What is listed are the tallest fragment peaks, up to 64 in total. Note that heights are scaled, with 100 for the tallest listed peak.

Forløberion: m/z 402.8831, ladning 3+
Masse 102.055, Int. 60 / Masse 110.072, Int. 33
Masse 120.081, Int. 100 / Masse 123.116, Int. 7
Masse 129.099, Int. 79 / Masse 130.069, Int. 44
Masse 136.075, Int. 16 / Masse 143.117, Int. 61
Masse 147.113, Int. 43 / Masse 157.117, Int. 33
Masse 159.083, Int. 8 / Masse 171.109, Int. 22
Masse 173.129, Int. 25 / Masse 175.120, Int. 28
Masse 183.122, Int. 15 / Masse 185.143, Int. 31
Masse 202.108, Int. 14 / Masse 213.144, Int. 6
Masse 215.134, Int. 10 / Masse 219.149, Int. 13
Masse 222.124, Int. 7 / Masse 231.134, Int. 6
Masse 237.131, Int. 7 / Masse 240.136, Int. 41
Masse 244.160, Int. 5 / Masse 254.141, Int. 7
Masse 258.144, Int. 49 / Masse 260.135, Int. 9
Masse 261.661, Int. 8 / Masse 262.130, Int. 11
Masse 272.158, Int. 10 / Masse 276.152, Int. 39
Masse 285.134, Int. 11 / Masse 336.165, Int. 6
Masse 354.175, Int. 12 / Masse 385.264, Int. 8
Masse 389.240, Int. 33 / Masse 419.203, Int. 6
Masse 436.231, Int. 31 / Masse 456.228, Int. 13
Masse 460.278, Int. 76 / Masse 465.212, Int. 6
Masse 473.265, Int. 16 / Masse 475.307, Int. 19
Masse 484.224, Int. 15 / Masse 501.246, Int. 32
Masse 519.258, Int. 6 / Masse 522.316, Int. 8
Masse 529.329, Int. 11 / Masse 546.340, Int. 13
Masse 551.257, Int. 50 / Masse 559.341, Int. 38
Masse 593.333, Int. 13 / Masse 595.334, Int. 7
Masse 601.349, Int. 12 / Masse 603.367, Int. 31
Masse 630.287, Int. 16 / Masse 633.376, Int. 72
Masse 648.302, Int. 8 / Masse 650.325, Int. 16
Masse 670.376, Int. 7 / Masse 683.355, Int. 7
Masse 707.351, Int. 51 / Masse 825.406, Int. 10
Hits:
#1 EKNFEVALEK | very high, 99%
Elemental formula: C54H87N13O18
Bond coverage: 7 of 9
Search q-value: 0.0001
Observed mass: 1205.627 Da
Order taken from the database: E1-K2, N3-F4
Identified fragments: {"102.06": "a(1)", "120.08": "F immonium", "130.07": "y(2)-NH3++", "147.11": "y(1)", "240.14": "b(2)-H2O", "258.14": "b(2)", "260.14": "b(4)++", "276.15": "y(2)", "354.18": "b(3)-H2O", "389.24": "y(3)", "460.28": "y(4)", "501.25": "b(4)-H2O", "519.26": "b(4)", "559.34": "y(5)", "630.29": "b(5)-H2O", "648.30": "b(5)", "670.38": "y(6)-H2O"}

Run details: The peptides come from proteins digested with trypsin.